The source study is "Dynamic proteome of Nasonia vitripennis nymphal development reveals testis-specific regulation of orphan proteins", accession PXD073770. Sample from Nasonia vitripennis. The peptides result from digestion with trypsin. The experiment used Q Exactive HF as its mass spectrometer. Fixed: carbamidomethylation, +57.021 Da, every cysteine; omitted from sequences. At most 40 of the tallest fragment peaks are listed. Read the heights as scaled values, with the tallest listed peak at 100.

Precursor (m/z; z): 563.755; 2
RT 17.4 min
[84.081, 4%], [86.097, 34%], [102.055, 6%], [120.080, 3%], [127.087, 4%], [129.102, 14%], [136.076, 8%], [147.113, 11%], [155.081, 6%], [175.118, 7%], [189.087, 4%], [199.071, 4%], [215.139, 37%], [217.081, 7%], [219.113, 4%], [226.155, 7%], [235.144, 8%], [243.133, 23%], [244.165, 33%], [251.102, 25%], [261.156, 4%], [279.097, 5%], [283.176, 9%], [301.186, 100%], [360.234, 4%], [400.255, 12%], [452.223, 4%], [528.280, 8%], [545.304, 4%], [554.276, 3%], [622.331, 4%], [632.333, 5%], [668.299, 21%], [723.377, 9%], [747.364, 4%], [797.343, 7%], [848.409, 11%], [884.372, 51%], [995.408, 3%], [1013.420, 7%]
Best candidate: LESESENYR 99%
Modifications: none | Chemical formula: C46H71N13O20 | Backbone bonds with an ion: 6 of 8 | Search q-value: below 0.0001 | Precursor neutral mass: 1125.495 Da
Marked peaks:
[84.081, 4%] <unassigned>, [86.097, 34%] <Imm-L/I>, [102.055, 6%] <Imm-E>, [120.080, 3%] <unassigned>, [127.087, 4%] <unassigned>, [129.102, 14%] <unassigned>, [136.076, 8%] <Imm-Y>, [147.113, 11%] <unassigned>, [155.081, 6%] <unassigned>, [175.118, 7%] <y1>, [189.087, 4%] <unassigned>, [199.071, 4%] <unassigned>, [215.139, 37%] <a2>, [217.081, 7%] <unassigned>, [219.113, 4%] <unassigned>, [226.155, 7%] <unassigned>, [235.144, 8%] <unassigned>, [243.133, 23%] <b2>, [244.165, 33%] <unassigned>, [251.102, 25%] <unassigned>, [261.156, 4%] <unassigned>, [279.097, 5%] <unassigned>, [283.176, 9%] <unassigned>, [301.186, 100%] <unassigned>, [360.234, 4%] <unassigned>, [400.255, 12%] <unassigned>, [452.223, 4%] <y3>, [528.280, 8%] <unassigned>, [545.304, 4%] <unassigned>, [554.276, 3%] <unassigned>, [622.331, 4%] <unassigned>, [632.333, 5%] <unassigned>, [668.299, 21%] <y5>, [723.377, 9%] <unassigned>, [747.364, 4%] <unassigned>, [797.343, 7%] <y6>, [848.409, 11%] <unassigned>, [884.372, 51%] <y7>, [995.408, 3%] <y8-H2O>, [1013.420, 7%] <y8>
Another precursor seems to contribute: DYTDSQGVNK (2+), giving y1 (147.113) | y2 (261.156) | b2 (279.097) | y5 (545.304) | y6 (632.333) | y7 (747.364) | y8 (848.409)